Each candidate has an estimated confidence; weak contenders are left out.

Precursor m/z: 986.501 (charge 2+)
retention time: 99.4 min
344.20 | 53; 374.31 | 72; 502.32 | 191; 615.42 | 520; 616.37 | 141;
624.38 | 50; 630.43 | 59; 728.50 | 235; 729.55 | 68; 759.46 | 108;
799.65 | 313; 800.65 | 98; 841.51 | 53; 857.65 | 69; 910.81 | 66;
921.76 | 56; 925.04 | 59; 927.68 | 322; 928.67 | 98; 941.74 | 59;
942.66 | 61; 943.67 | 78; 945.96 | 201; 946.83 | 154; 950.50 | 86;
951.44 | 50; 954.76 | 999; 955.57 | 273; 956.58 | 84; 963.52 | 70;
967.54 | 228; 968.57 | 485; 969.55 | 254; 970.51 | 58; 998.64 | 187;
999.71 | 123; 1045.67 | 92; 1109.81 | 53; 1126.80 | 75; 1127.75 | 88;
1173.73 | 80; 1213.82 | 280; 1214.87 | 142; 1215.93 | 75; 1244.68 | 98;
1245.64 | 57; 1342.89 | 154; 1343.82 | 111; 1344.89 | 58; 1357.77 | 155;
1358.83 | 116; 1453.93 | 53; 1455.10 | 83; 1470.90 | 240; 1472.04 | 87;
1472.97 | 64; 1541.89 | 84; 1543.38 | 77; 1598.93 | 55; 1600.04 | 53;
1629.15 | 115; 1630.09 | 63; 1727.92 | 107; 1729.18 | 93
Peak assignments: 374.31 [y3 +QAR], 615.42 [y5 +LQ], 728.50 [y6 +I], 799.65 [y7 +A], 927.68 [y8 +Q], 998.64 [y9 +A], 1126.80 [y10 +Q], 1213.82 [y11 +S], 1342.89 [y12 +E], 1541.89 [y14 +AQ], 1629.15 [y15 +S], 1727.92 [y16 +V], 344.20 [b3 +PM(ox)V], 630.43 [b6 +SAQ], 759.46 [b7 +E], 1045.67 [b10 +SQA], 1173.73 [b11 +Q], 1244.68 [b12 +A], 1357.77 [b13 +I], 1598.93 [b15 +LQ], 910.81 [y8-NH3], 1109.81 [y10-NH3], 502.32 [b5 or y4], 1470.90 [y13 or b14], 616.37 [y5 iso1], 729.55 [y6 iso1], 800.65 [y7 iso1], 928.67 [y8 iso1], 999.71 [y9 iso1], 1214.87 [y11 iso1], 1245.64 [b12 iso1], 1343.82 [y12 iso1], 1358.83 [b13 iso1], 1600.04 [b15 iso1], 1630.09 [y15 iso1]
Sequence: PM(ox)VSAQESQAQAILQQAR - favoured, 65%; or P(ox)MVSAQESQAQAILQQAR - outside chance, 35%
Species: Homo sapiens

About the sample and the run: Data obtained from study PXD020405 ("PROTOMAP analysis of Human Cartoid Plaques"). The biological material was derived from Homo sapiens. Sample details: material: carotid atherosclerotic plaque tissue; clinical group: carotid atherosclerosis; method: SDS-PAGE in-gel tryptic digest, label-free LC-MS/MS; fraction: gel band 3. Digestion was done with trypsin. Fragmentation technique: CID. Expect fragment mass errors of up to 0.5 m/z.